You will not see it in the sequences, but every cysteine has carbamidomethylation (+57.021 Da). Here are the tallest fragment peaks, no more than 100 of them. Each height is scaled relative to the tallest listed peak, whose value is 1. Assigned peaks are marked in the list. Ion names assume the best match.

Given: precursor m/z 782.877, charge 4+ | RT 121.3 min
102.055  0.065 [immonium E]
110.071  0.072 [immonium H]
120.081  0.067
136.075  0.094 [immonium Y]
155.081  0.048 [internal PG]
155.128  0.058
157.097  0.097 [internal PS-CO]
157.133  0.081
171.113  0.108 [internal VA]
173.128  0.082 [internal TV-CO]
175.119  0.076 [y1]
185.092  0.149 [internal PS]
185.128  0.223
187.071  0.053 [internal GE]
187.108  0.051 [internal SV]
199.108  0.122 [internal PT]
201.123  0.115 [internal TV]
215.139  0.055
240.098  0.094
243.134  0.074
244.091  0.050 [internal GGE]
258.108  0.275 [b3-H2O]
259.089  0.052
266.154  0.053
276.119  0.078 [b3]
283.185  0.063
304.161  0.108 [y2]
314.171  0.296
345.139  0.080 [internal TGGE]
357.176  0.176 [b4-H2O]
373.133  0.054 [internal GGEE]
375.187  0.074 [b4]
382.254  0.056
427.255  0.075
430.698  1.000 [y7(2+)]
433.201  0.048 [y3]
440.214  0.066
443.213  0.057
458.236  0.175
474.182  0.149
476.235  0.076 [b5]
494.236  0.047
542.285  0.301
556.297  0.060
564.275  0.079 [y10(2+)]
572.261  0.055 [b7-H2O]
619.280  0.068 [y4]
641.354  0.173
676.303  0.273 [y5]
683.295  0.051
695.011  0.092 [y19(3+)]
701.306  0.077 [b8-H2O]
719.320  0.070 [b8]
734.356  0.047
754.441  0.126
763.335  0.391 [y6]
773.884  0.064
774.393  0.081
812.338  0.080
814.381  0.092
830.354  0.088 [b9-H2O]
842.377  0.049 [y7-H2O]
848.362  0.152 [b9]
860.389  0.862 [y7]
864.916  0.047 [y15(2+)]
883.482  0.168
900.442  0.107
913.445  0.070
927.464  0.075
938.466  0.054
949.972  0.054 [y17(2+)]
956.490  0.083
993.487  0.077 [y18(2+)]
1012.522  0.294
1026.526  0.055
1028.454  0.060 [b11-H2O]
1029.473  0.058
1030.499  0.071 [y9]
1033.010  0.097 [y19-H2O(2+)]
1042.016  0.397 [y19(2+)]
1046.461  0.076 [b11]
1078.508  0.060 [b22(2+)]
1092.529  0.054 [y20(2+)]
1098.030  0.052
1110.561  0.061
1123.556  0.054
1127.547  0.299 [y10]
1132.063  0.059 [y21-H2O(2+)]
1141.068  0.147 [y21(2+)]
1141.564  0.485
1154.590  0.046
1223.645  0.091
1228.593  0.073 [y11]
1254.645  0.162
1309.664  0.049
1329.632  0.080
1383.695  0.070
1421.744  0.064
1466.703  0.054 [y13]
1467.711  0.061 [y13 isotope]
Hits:
  SSTVTGGEEPTPSVAYVHTTPGLPSGWEER (0.99)
PTMs: none
Formula: C136H206N36O49
Calculated mass: 3127.4734 Da
Matched intensity: 59%
Source protein: E3 ubiquitin-protein ligase NEDD4-like (NEDD4L, Q96PU5)
Position in protein: 365-394
Taxon: Homo sapiens
Observed mass: 3127.479 Da
Residues whose order the peaks leave open: S1-T3, G6-E8, V14-A15, Y16-V17, H18-T19

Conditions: The sample analysed here came from Homo sapiens. Experimental condition: material: prostate tissue, FFPE radical prostatectomy; extract: whole cell protein extract, FASP digest; method: super-SILAC spike-in, SAX fractionation, Q Exactive. enzyme=trypsin. Which fragmentation method? HCD.